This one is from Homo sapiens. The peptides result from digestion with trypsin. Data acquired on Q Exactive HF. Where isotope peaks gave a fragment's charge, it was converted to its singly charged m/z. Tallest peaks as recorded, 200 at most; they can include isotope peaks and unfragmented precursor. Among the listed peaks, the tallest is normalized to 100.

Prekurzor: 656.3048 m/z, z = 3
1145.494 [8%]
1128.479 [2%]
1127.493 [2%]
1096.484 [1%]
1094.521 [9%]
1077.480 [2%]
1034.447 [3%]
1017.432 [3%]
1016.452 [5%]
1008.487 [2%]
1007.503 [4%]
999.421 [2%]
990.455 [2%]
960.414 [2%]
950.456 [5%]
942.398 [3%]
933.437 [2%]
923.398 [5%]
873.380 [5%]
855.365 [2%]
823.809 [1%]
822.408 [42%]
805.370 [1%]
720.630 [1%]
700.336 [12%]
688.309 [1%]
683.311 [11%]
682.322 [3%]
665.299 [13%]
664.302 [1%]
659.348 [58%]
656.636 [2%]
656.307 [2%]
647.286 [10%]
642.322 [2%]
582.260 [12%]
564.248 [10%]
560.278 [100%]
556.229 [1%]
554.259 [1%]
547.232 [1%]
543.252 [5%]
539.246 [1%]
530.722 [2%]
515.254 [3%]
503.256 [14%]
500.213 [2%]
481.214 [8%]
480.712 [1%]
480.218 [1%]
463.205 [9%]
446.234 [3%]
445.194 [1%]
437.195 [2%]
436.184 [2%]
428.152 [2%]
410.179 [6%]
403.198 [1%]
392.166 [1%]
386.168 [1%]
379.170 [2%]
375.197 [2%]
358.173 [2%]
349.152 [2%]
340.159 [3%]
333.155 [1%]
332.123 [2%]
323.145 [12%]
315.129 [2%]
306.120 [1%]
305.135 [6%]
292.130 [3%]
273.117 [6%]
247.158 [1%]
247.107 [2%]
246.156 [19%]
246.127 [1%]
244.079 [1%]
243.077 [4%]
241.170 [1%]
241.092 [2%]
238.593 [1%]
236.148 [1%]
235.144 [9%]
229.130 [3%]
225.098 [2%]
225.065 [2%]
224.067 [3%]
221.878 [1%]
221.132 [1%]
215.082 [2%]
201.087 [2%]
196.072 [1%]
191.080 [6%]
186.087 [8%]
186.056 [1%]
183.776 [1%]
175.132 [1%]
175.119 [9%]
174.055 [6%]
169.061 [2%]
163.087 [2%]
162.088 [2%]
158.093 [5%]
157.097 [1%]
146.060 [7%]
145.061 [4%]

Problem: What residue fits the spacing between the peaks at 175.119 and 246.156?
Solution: It works out to 71.037, which fits alanine (A) (residue mass 71.037).

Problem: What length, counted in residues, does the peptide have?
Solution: Its length is 19 residues.

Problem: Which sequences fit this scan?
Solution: NAHSATTW[+3.9949]SGQYVGGAEAR (very likely)

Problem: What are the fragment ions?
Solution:
  145.061 internal-SG
  157.097 internal-VG
  158.093 a2
  169.061 b2-17
  175.119 y1
  186.087 b2
  201.087 internal-AE
  225.098 internal-HS
  229.130 y2-17
  246.156 y2
  247.158 y2 M+1
  273.117 internal-SGQ
  292.130 internal-TW[+3.9949]
  305.135 b3-18
  306.120 b3-17
  315.129 internal-GGAE
  323.145 b3
  333.155 b7-18^2
  349.152 internal-GQY
  358.173 y3-17
  375.197 y3
  392.166 b4-18
  403.198 y8-17^2
  410.179 b4
  436.184 internal-TW[+3.9949]SG
  437.195 b8^2
  446.234 y4
  463.205 b5-18
  480.712 b9^2
  481.214 b5
  500.213 b10-18^2
  503.256 y5
  539.246 y11-17^2
  543.252 y6-17
  560.278 y6
  564.248 b6-18
  582.260 b6
  642.322 y7-17
  656.307 p^3
  656.636 p^3 M+1
  659.348 y7
  665.299 b7-18
  683.311 b7
  822.408 y8
  855.365 b8-18
  873.380 b8
  933.437 y9-17
  942.398 b9-18
  960.414 b9
  990.455 y10-17
  999.421 b10-18
  1017.432 b10
  1094.521 y11
  1127.493 b11-18
  1128.479 b11-17
  1145.494 b11

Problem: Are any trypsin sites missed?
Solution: It has none.

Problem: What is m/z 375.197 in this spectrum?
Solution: The ion observed at m/z 375.197 is y3. It represents the last 3 residues (EAR), charge 1+.

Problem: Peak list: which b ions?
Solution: b2, b3, b4, b5, b6, b7, b8, b9, b10 and b11.